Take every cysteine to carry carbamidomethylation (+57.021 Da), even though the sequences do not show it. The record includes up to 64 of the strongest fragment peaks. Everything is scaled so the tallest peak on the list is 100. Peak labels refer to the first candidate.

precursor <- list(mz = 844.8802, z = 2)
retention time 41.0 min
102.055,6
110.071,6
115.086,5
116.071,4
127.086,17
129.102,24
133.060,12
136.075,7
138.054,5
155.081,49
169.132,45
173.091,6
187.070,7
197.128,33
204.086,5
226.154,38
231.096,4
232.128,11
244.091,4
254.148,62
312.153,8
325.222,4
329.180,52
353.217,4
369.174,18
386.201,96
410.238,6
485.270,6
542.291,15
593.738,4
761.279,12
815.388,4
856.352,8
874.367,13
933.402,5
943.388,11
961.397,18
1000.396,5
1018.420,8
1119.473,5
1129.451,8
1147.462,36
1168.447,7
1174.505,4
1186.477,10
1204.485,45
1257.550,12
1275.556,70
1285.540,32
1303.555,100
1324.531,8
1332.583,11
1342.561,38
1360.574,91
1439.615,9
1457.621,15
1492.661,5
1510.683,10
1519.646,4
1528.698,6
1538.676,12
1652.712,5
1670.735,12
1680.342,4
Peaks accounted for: y1 = 133.060, y2 = 232.128, y3 = 329.180, y4 = 386.201, y5 = 485.270, y6 = 542.291, y9 = 815.388, b2 = 187.070, b6 = 761.279, b7 = 874.367, b8 = 961.397, b9 = 1018.420, b10 = 1147.462, b11 = 1204.485, b12 = 1303.555, b13 = 1360.574, b14 = 1457.621, y3-NH3 = 312.153, y4-NH3 = 369.174, b7-H2O = 856.352, b8-H2O = 943.388, b10-H2O = 1129.451, b11-H2O = 1186.477, b11-H2O++ = 593.738, b12-H2O = 1285.540, b13-H2O = 1342.561, b14-H2O = 1439.615, b15-H2O = 1538.676, a1 = 102.055, a8 = 933.402, a10 = 1119.473, a12 = 1275.556, a13 = 1332.583, int GP-CO = 127.086, int GP = 155.081, int PV-CO = 169.132, int PV = 197.128, int GEG = 244.091, int VGP = 254.148, int VGPV = 353.217
Possible sequences:
- EGEECRLSGEGVGPVN, 99%
PTMs: only the fixed ones
Formula: C67H109N21O28S
Bond coverage: 11 of 15
Stretches of unproven order: E1-G2, E3-R6

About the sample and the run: The sample derives from Mus musculus. Protease digestion: not performed. Tandem mass spectra were obtained on Q Exactive.